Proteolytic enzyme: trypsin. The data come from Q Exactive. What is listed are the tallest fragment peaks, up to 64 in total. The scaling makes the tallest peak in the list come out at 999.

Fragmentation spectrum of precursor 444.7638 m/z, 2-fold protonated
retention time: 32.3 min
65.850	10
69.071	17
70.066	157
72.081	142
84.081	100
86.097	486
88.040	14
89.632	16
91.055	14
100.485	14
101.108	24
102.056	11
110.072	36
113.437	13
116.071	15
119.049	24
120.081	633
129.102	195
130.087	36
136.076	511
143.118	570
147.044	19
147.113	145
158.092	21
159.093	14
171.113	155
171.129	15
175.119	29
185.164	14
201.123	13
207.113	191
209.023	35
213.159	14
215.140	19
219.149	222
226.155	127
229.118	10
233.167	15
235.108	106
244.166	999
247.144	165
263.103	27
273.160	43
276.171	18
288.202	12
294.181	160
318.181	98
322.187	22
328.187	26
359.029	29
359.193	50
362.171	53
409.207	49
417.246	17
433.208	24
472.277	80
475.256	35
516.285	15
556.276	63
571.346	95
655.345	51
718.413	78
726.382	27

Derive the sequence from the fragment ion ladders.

For the precursor at m/z 444.7638 in charge state 2+, the neutral mass is 887.513 Da.

y series, read from the C-terminus, beginning at water plus a proton (19.018):
y1 147.113: +128.095 = K
y2 244.166: +97.053 = P
y3 359.193: +115.027 = D
y4 472.277: +113.084 = L/I
y5 571.346: +99.069 = V
y6 718.413: +147.067 = F
Delta mass, final y ion to intact peptide (MH+): 170.11 = a gap that may be A + V, or G + L/I (this step gives no order)

The b-ion series, read from the N-terminus, with a start of 1.007 (one proton):
b2 171.113: +170.106 = a gap that may be A + V, or G + L/I (this step gives no order)
b3 318.181: +147.068 = F
b4 417.246: +99.065 = V

Partial sequence: (170.106 Da)FVLDPK. Any L could be I.

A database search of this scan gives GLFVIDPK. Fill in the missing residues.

The gap of 170.106 is GL, calculated 170.106.
The peptide's calculated mass is 887.512 Da.

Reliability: 0.99
Peaks accounted for: {"70.066": "Imm-P", "72.081": "Imm-V", "84.081": "Imm-K-NH3", "86.097": "Imm-L/I", "88.040": "Imm-D", "101.108": "Imm-K", "120.081": "Imm-F", "129.102": "y(1)-H2O", "130.087": "y(1)-NH3", "143.118": "a(2)", "147.113": "y(1)", "171.113": "b(2)", "185.164": "int(VI-CO)", "201.123": "int(ID-CO)", "213.159": "int(VI)", "219.149": "int(FV-CO)", "226.155": "y(2)-H2O", "229.118": "int(ID)", "244.166": "y(2)", "247.144": "int(FV)", "318.181": "b(3)", "328.187": "int(VID)", "359.193": "y(3)", "417.246": "b(4)", "472.277": "y(4)", "475.256": "int(FVID)", "571.346": "y(5)", "718.413": "y(6)"}
Looks chimeric with: YAVFDFK, 2+, precursor 445.23. Ions: b(2) 235.108, y(2) 294.181, y(3) 409.207, y(4) 556.276, y(5) 655.345, y(6) 726.382